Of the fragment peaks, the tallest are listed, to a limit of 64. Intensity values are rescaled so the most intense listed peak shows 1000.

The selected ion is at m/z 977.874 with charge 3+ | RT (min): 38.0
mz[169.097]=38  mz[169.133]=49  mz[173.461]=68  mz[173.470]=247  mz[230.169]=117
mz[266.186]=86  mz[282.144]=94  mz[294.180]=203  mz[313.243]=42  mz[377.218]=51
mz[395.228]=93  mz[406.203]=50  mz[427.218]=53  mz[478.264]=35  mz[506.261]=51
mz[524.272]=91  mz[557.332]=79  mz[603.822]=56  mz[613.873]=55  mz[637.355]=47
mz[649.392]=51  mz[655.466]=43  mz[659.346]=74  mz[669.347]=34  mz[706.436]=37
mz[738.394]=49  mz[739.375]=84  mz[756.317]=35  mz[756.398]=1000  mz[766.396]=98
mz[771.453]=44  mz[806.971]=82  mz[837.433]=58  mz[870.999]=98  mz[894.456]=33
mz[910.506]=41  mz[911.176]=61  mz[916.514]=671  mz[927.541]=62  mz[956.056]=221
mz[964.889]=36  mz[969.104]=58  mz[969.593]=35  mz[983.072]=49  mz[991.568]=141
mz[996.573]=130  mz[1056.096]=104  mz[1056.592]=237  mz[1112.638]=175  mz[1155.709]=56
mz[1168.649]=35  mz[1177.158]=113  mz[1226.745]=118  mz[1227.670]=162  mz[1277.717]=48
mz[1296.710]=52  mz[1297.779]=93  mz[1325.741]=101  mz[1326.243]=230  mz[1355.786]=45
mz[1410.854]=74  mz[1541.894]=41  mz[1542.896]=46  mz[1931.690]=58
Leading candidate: [Acetyl]-AAPPVTELEAGLQAMLALK[TMT6plex]PPGVSGSR
Chance of being right: 99%
PTMs: acetylation on the N-terminus and a TMT 6/10/11-plex tag on K19; Chemical formula: C127[13C]4H220N33[15N]O39S; Calculated mass: 2930.6102 Da; Matched intensity: 76%; Bond coverage: 19 of 26; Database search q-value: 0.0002; Neutral mass: 2930.600 Da
Annotated peaks: internal AP (169.097), tag ion (230.169), b3 (282.144), internal PPV (294.180), internal PPVT (395.228), y4 (406.203), internal PVTE (427.218), b5 (478.264), internal PPVTE (524.272), y9^2 (557.332), y10^2 (613.873), internal PPVTEL (637.355), y11^2 (649.392), internal LALK[TMT6plex] (655.466), y7 (659.346), internal PVTELE (669.347), y8-H2O (738.394), y8-NH3 (739.375), y8 (756.398), y13^2 (771.453), y14^2 (806.971), y15^2 (870.999), y25^3 (916.514), y16^2 (927.541), y17^2 (956.056), y18^2 (991.568), y19^2 (1056.096), y19^2 iso1 (1056.592), y20^2 (1112.638), y21-NH3^2 (1168.649), y21^2 (1177.158), y10 (1226.745), y22^2 (1227.670), y11 (1297.779), y24^2 (1325.741), y24^2 iso1 (1326.243), y12 (1410.854), y13 (1541.894), y13 iso1 (1542.896)

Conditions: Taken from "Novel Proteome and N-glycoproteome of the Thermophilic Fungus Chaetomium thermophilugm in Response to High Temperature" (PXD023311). Origin (species): Thermochaetoides thermophila. Enzyme: trypsin. These are HCD spectra acquired on Q Exactive Plus.